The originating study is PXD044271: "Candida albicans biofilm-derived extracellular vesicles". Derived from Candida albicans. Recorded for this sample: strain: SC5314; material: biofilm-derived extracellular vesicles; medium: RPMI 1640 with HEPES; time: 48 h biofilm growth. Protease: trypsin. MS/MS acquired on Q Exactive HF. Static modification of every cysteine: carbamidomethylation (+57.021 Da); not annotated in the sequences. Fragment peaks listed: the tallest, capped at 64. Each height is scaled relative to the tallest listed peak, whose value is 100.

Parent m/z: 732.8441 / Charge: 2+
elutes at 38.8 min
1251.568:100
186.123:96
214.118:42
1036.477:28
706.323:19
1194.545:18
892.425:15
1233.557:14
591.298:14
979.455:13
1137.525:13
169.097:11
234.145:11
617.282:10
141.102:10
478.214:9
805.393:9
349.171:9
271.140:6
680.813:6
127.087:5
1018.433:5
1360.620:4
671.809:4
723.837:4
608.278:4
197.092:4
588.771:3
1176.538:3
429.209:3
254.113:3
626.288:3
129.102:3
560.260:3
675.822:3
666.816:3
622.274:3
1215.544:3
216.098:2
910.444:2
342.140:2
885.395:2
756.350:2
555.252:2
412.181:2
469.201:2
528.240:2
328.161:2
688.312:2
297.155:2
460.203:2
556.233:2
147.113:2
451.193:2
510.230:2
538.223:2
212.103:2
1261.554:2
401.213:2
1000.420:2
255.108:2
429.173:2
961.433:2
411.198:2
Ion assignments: y(1) (147.113), y(2) (234.145), y(3) (349.171), y(4) (478.214), y(5) (591.298), y(6) (706.323), y(7) (805.393), y(8) (892.425), y(9) (979.455), y(10) (1036.477), y(11) (1137.525), y(12) (1194.545), y(13) (1251.568), y(13)^2+ (626.288), y(14)^2+ (675.822), b(2) (214.118), b(3) (271.140), b(4) (328.161), b(5) (429.209), y(1)-18 (129.102), y(4)-18 (460.203), y(6)-18 (688.312), y(10)-17^2+ (510.230), y(11)-18^2+ (560.260), y(12)-18 (1176.538), y(12)-18^2+ (588.771), y(13)-18 (1233.557), y(13)-18^2+ (617.282), y(14)-18^2+ (666.816), b(2)-17 (197.092), b(3)-17 (254.113), b(5)-18 (411.198), b(5)-17 (412.181), b(6)-17 (469.201), b(7)-18 (555.252), b(7)-17 (556.233), a(2) (186.123), a(5) (401.213), prec-18^2+ (723.837), int. GGT (216.098)
Putative IDs:
- NVGGTGSSVDLEDSK (99%)
Formula: C58H97N17O27; Calculated mass: 1463.6740 Da; Share of listed intensity explained: 85%; Bonds covered: 14 of 14; Precursor neutral mass: 1463.674 Da; Peptide ends: one end was not made by the enzyme; Residues the ladder does not order: none